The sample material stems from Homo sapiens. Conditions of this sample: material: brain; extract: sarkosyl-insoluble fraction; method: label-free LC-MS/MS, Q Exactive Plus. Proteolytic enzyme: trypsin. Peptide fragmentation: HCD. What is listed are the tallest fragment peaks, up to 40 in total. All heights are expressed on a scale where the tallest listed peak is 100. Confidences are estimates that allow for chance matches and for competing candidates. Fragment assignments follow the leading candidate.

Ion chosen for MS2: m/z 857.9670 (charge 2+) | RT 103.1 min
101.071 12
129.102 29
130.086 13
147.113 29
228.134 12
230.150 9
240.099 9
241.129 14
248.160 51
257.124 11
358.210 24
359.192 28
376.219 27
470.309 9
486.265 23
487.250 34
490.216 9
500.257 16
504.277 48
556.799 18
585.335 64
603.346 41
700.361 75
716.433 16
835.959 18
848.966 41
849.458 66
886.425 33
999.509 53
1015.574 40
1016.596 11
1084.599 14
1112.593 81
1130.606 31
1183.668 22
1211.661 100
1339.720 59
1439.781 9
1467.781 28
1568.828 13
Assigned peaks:
| m/z | ion |
|---|---|
| 1211.661 | b11 |
| 1112.593 | b10 |
| 700.361 | b6 |
| 849.458 | prec-NH3++ |
| 585.335 | b5 |
| 1339.720 | b12 |
| 999.509 | b9 |
| 248.160 | y2 |
| 504.277 | y4 |
| 848.966 | prec-H2O++ |
| 603.346 | y5 |
| 1015.574 | y9 |
| 487.250 | y4-NH3 |
| 886.425 | b8 |
| 1130.606 | y10 |
| 129.102 | y1-H2O |
| 147.113 | y1 |
| 359.192 | y3-NH3 |
| 1467.781 | b13 |
| 376.219 | y3 |
| 358.210 | y3-H2O |
| 486.265 | y4-H2O |
| 1183.668 | a11 |
| 556.799 | b10++ |
| 500.257 | b9++ |
| 716.433 | y6 |
| 241.129 | b2-NH3 |
| 1084.599 | a10 |
| 1568.828 | b14 |
| 130.086 | y1-NH3 |
| 101.071 | Imm-Q |
| 228.134 | internal VQ |
| 257.124 | internal QQ |
| 1439.781 | y13-H2O |
| 470.309 | b4 |
| 230.150 | y2-H2O |
Potential peptides: {"TRVLDDGELLVQQTK": "very strong"}
Mods: none
Chemical formula: C73H127N21O26
Bonds covered: 10 of 14
Measured neutral mass: 1713.919 Da
Peptide ends: one end was not made by the enzyme